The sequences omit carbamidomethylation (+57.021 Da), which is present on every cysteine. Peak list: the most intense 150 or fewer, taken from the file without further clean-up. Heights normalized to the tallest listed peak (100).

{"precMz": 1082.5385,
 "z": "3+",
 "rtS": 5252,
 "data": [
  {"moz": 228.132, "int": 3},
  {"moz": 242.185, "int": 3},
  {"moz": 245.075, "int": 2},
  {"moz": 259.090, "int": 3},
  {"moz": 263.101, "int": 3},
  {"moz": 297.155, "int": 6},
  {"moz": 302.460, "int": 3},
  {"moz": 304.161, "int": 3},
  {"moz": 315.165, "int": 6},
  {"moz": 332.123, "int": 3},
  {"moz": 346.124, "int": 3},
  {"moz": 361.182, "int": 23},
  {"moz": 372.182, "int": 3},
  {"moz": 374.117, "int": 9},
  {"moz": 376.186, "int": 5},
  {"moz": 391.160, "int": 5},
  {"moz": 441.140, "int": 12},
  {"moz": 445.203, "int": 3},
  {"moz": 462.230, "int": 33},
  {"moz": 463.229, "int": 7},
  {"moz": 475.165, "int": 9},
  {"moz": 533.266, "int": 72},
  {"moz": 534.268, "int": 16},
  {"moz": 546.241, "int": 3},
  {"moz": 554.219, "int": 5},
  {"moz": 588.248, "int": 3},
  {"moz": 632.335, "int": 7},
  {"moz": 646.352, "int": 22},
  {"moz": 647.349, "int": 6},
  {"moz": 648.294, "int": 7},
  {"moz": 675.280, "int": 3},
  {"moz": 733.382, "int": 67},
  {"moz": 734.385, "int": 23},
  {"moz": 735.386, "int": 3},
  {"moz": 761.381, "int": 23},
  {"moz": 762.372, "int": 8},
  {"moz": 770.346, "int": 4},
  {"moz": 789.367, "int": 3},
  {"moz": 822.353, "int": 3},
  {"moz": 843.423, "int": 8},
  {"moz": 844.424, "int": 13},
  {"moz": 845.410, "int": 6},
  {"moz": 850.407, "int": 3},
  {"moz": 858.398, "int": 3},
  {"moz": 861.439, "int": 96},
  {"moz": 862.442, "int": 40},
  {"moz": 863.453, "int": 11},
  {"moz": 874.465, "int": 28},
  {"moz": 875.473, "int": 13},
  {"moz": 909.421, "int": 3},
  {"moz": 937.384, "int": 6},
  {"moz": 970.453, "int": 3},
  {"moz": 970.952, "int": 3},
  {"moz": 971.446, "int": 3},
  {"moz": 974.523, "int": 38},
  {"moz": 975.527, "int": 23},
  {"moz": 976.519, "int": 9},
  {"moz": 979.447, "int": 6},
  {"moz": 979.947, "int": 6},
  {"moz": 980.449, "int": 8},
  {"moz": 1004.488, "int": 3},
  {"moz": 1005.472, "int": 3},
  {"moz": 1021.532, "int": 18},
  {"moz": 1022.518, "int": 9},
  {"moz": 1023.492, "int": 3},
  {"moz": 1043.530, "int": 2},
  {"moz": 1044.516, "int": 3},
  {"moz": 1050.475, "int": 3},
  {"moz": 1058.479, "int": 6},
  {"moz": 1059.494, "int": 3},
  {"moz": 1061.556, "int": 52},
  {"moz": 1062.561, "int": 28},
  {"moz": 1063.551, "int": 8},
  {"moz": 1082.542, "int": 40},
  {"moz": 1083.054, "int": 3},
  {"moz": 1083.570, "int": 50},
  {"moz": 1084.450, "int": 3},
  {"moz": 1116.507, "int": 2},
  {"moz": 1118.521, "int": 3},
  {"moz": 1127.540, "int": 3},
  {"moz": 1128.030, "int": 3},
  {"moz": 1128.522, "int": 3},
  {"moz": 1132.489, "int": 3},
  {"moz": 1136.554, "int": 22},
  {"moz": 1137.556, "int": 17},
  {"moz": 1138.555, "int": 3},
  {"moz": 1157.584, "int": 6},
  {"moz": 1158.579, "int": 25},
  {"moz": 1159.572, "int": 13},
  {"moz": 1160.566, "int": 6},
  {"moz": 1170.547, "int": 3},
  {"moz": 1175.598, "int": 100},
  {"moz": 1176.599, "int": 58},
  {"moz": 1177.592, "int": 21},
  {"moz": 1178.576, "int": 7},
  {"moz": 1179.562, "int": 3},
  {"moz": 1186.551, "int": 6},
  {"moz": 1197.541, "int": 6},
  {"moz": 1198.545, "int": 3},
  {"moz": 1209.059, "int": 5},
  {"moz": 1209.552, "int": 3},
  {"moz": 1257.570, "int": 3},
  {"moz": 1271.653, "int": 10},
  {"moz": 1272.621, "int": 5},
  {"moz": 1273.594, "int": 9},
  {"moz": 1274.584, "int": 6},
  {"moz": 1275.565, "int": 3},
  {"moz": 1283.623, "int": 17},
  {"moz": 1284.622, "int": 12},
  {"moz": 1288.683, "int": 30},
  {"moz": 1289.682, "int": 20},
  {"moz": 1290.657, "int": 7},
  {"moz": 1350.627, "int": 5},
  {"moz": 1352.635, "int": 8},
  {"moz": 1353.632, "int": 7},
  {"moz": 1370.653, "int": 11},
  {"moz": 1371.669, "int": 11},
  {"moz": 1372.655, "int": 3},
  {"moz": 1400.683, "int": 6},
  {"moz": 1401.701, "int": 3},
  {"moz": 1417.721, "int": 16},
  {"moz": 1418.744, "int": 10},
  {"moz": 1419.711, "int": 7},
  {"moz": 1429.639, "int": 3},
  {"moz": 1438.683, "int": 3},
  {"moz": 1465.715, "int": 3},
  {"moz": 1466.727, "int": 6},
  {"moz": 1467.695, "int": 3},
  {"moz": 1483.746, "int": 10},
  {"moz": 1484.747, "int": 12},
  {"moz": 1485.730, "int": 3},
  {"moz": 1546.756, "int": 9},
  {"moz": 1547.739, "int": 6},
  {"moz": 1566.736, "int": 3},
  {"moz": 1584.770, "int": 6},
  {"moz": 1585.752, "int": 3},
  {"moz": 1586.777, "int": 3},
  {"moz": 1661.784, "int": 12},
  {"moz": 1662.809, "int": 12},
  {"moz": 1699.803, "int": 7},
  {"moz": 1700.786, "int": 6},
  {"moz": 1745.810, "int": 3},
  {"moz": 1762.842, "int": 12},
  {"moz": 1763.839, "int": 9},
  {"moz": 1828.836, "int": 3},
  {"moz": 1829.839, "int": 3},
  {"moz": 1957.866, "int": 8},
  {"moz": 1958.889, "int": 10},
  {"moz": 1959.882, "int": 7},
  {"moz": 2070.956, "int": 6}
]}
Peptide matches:
1. IKENFEIFDFSLTDEEINSIQSIATGER (confidence 99%)
Calculated mass: 3244.5776 Da | Source protein: NADP-dependent oxidoreductase domain-containing protein (A0A7M7GH43) | Observed mass: 3244.594 Da | Residues whose order the peaks leave open: E3-F5, E27-R28
Fragment annotation:
- y2, 304.161
- y3, 361.182
- y4, 462.230
- y5, 533.266
- y6, 646.352
- y7, 733.382
- y8, 861.439
- y9, 974.523
- y10, 1061.556
- y11, 1175.598
- y12, 1288.683
- y13, 1417.721
- y14, 1546.756
- y15, 1661.784
- y16, 1762.842
- y21²⁺, 1186.551
- y27²⁺, 1566.736
- b2, 242.185
- b5, 632.335
- b6, 761.381
- b7, 874.465
- b8, 1021.532
- b9, 1136.554
- b10, 1283.623
- b11, 1370.653
- b12, 1483.746
- b13, 1584.770
- b14, 1699.803
- b14²⁺, 850.407
- b15, 1828.836
- b16²⁺, 979.447
- b17, 2070.956
- y4-NH3, 445.203
- y6-NH3²⁺, 315.165
- y8-H2O, 843.423
- y8-NH3, 844.424
- y10-H2O, 1043.530
- y10-NH3, 1044.516
- y11-H2O, 1157.584
- y11-NH3, 1158.579
- y12-NH3, 1271.653
- y13-NH3, 1400.683
- y16-NH3, 1745.810
- y24-NH3²⁺, 1372.655
- b6-H2O²⁺, 372.182
- b11-H2O, 1352.635
- b12-H2O, 1465.715
- b12-NH3, 1466.727
- b16-H2O²⁺, 970.453
- b19-H2O²⁺, 1127.540
- int(IN), 228.132
- int(DE), 245.075
- int(EE), 259.090
- int(FD), 263.101
- int(TDE), 346.124
- int(DEE), 374.117
- int(IFD), 376.186
- int(ENF), 391.160
- int(TDEE), 475.165
- y4 iso1, 463.229
- y5 iso1, 534.268
- y6 iso1, 647.349
- y7 iso1, 734.385
- y7 iso2, 735.386
- y8 iso1, 862.442
- y8 iso2, 863.453
- b7 iso1, 875.473
- b16-H2O²⁺ iso1, 970.952
- b16-H2O²⁺ iso2, 971.446
- y9 iso1, 975.527
- b16²⁺ iso1, 979.947
- b16²⁺ iso2, 980.449
- y10 iso1, 1062.561
- b9 iso1, 1137.556
- b9 iso2, 1138.555
- y11 iso1, 1176.599
- y11 iso2, 1177.592
- b10 iso1, 1284.622
- y12 iso1, 1289.682
- b11-H2O iso1, 1353.632
- b12 iso1, 1484.747
- y16 iso1, 1763.839
- b15 iso1, 1829.839

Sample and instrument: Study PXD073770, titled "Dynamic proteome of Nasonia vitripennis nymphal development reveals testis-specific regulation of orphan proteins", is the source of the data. Species sampled: Nasonia vitripennis. Protein digestion was performed with trypsin. MS/MS acquired on Q Exactive HF.